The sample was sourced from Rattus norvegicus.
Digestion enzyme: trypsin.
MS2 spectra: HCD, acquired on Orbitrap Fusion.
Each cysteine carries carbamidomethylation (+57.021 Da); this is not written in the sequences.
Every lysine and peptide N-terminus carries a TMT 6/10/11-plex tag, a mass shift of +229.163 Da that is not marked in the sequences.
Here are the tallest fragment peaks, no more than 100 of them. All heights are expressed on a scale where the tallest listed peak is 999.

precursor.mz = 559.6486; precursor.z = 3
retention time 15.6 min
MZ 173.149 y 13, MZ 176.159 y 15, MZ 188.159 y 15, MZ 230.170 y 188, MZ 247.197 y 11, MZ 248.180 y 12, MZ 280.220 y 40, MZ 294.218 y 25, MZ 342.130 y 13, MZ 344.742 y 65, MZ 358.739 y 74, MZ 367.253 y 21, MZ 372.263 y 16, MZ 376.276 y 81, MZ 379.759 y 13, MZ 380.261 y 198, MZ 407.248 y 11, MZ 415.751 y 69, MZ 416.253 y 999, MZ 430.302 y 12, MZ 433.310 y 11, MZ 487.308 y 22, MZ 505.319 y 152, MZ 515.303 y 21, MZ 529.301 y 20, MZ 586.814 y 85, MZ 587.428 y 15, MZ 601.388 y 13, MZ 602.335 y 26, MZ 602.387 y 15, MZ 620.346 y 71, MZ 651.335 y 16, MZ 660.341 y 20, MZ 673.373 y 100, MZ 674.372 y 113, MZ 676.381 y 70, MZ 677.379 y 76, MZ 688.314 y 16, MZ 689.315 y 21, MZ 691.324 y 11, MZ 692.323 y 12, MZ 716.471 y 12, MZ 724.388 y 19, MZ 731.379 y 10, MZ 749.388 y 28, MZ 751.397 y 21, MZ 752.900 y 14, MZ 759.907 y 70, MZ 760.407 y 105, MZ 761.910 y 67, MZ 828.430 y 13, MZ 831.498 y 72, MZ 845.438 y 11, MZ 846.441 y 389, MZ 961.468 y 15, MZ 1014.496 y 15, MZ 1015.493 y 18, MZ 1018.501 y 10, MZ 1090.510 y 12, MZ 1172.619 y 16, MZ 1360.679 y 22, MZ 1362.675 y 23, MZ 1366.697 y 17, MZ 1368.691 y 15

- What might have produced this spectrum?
  KEDPEDEK
Conf.: 99%

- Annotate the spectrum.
  376.276 y1
505.319 y2
620.346 y3
749.388 y4
846.441 y5
961.468 y6
1090.510 y7
587.428 b1
294.218 b1++
716.471 b2
358.739 b2++
831.498 b3
416.253 b3++
529.301 b5++
1172.619 b6
586.814 b6++
651.335 b7++
487.308 y2-H2O
602.335 y3-H2O
731.379 y4-H2O
828.430 y5-H2O
407.248 b3-H2O++
342.130 internal EDP
230.170 whole tag